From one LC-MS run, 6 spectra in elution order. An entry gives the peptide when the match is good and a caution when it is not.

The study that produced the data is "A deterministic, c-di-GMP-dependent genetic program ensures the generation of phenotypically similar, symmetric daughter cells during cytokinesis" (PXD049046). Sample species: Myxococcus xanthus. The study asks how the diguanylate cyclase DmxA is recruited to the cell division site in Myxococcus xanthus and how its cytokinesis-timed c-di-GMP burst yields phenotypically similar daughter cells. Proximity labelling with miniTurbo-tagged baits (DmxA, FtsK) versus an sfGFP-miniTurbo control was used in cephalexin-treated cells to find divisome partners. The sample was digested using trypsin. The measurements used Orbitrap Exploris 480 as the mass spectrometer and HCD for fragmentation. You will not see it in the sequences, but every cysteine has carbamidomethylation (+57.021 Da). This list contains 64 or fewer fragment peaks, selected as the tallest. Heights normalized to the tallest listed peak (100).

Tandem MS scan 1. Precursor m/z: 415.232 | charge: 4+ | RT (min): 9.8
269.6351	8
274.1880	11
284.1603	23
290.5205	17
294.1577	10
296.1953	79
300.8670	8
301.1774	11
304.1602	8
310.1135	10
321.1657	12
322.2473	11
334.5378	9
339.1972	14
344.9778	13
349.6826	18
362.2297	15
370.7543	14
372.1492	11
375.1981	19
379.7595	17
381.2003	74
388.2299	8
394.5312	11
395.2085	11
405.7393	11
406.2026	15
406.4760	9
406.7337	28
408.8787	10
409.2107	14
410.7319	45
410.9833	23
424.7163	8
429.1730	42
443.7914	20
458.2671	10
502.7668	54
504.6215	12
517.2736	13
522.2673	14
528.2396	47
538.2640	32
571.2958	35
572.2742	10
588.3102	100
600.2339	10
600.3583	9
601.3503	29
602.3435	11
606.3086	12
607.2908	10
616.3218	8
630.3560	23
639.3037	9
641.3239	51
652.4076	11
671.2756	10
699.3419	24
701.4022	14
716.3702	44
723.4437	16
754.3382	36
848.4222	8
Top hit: no reliable match

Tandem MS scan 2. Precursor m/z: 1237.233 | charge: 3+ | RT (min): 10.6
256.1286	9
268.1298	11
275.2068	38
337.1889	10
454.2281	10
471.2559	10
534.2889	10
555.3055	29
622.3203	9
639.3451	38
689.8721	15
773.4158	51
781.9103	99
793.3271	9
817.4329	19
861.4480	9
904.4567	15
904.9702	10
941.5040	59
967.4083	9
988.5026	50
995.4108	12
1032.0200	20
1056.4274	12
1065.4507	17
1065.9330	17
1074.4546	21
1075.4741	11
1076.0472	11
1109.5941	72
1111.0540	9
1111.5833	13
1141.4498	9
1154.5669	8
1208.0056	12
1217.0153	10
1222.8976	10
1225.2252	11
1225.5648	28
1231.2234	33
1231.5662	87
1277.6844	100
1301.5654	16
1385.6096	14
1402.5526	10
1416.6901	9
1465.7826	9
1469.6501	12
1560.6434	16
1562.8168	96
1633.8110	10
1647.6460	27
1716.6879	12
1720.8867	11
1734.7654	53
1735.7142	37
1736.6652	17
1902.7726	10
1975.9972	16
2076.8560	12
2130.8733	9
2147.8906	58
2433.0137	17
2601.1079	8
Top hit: no reliable match

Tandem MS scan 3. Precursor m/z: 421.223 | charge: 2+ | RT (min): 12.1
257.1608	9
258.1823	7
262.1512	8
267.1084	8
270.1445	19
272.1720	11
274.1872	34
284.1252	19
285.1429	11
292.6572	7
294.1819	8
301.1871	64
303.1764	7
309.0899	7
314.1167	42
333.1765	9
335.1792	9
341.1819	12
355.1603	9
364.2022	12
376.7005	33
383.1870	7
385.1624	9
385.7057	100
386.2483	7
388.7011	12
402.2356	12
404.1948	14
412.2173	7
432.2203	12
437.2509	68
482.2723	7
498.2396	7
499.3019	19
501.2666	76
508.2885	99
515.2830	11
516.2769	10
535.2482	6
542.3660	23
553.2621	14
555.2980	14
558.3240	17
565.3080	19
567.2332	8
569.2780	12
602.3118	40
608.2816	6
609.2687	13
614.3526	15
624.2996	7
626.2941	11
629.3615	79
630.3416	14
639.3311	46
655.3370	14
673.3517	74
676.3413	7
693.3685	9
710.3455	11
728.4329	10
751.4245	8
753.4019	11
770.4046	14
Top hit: NPMQVPR
Posterior probability: 70%
Close rivals: none close
Identified fragments:
272.1720: y2
499.3019: y4
630.3416: y5
364.2022: y6++
482.2723: y4-NH3
412.2173: p-H2O++
Probably co-isolated: KEHIAIHEAGR, 3+, precursor 420.90. Ions: y3 303.1764, y4 432.2203, b4 508.2885, y5 569.2780, y7 753.4019

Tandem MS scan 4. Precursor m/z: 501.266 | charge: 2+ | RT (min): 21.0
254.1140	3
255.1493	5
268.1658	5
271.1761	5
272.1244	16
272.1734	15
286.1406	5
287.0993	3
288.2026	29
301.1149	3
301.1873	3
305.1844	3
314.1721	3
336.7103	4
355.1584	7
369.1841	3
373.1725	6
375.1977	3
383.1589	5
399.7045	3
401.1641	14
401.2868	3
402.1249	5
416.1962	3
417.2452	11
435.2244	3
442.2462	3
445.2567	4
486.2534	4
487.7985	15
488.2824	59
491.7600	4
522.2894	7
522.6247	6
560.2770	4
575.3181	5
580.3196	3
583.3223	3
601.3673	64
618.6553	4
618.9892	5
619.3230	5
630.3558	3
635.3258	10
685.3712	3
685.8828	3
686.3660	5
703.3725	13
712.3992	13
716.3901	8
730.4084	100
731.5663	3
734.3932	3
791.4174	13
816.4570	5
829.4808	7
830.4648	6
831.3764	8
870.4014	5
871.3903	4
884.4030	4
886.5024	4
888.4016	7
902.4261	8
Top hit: VGEDIEALR
Posterior probability: 35%
Close rivals: none close
Identified fragments:
288.2026: y2
488.2824: y4
601.3673: y5
301.1873: y5++
716.3901: y6
286.1406: b3
401.1641: b4
271.1761: y2-NH3
383.1589: b4-H2O
373.1725: a4
314.1721: internal IEA

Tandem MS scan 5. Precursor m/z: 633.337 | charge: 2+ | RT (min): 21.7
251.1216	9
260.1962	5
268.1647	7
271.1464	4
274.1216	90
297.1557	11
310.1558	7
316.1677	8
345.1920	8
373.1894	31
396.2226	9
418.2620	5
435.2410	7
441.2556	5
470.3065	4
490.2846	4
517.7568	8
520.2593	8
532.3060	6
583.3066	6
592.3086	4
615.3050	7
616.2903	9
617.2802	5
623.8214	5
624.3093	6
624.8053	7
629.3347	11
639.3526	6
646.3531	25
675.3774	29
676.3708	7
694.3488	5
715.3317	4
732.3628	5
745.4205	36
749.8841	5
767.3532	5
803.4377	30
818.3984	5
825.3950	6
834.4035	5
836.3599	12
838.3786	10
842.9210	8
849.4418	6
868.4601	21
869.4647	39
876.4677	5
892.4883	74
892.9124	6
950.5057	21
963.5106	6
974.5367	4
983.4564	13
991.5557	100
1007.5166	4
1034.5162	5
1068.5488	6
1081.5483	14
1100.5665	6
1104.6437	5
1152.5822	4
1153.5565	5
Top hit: LAMFQGQTTLR
Posterior probability: 90%
Close rivals: none close
Share of listed intensity explained: 13%
Protein match: Lipoprotein (MXAN_3992, Q1D5A1)
Position in protein: 121-131
Identified fragments:
675.3774: y6
803.4377: y7
950.5057: y8
1081.5483: y9
1152.5822: y10
316.1677: b3
Probably co-isolated: CIVFVNNSAIK, 2+, precursor 632.84. Ions: y2 260.1962, b2 274.1216, b3 373.1894, b4 520.2593, y5 532.3060, y6 646.3531, y7 745.4205, y8 892.4883, y9 991.5557, y10 1104.6437

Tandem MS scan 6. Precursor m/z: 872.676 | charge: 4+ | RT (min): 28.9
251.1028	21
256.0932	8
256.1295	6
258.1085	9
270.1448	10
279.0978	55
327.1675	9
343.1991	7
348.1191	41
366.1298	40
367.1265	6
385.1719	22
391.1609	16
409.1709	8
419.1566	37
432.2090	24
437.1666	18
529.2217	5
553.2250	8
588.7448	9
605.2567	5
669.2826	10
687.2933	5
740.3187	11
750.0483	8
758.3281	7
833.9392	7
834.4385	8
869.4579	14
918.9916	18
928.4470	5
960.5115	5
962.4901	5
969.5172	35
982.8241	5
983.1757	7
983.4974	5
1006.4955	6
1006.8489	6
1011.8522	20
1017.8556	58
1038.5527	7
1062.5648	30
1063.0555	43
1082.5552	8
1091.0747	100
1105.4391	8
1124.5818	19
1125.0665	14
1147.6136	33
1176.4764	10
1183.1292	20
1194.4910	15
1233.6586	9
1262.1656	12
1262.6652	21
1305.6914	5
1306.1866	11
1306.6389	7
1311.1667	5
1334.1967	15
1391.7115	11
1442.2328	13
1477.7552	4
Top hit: unknown